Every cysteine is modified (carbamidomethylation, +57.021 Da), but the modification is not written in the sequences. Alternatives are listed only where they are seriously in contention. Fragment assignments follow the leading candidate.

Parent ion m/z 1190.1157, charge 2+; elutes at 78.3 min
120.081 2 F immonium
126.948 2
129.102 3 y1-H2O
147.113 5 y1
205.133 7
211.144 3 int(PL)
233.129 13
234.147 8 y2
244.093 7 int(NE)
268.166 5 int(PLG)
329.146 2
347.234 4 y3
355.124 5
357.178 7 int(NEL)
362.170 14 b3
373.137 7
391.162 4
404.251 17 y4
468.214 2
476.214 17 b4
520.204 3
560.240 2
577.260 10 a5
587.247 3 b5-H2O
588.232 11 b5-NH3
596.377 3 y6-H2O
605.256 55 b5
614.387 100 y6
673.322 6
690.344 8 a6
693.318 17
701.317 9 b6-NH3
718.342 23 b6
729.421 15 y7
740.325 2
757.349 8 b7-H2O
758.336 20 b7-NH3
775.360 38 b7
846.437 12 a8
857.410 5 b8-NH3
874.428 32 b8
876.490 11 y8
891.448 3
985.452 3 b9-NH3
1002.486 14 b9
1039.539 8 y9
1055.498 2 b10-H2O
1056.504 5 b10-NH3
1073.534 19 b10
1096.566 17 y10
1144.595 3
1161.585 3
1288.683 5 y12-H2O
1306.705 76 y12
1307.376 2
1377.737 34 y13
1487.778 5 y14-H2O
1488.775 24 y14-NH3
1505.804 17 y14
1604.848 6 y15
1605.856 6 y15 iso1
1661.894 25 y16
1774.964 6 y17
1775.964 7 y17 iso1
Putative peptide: AFE(+14.02)NELGVQAPLGYFDPLGLSK
Conf.: 0.40

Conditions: enzyme=trypsin. Tandem mass spectra were obtained by HCD.